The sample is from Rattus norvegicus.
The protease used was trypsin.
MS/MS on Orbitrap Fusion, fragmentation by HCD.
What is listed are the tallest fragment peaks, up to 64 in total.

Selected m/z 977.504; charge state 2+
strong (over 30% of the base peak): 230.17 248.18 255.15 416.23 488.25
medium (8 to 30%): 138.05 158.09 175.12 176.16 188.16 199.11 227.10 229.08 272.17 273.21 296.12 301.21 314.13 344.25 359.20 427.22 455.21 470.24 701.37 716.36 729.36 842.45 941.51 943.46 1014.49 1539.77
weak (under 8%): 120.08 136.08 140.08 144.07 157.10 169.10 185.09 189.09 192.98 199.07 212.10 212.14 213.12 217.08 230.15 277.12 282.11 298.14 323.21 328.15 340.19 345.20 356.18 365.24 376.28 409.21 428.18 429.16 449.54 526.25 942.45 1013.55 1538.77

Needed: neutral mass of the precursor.
Mass (neutral) 1952.993 Da, computed as (m/z − 1.00728) × 2.

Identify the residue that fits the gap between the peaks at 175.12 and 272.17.
The observed gap, 97.05, agrees with the residue mass of proline (P), 97.05.

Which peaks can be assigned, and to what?
internal PS-CO = 157.10, y1-NH3 = 158.09, internal AP = 169.10, y1 = 175.12, internal PS = 185.09, internal SE-CO = 189.09, internal SE-H2O = 199.07, internal PE-CO = 199.11, internal SE = 217.08, internal PE = 227.10, cleaved tag = 230.17, y2-NH3 = 255.15, y2 = 272.17, a1 = 273.21, internal PSE-H2O = 296.12, internal APE = 298.14, b1 = 301.21, internal PSE = 314.13, internal PEL = 340.19, y3 = 359.20, b2 = 416.23, internal PSEL = 427.22, internal DPSE = 429.16, internal PELD = 455.21, y4-H2O = 470.24, y4 = 488.25, a5 = 701.37, y6 = 716.36, b5 = 729.36, b6 = 842.45, b7 = 941.51, y8 = 942.45, y14 = 1538.77

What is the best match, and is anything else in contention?
(+229.16)-ADPSELVAPELDESPR
Posterior probability: 0.99

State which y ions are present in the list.
y1, y2, y3, y4, y6, y8 and y14.

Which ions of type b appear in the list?
b1, b2, b5, b6 and b7.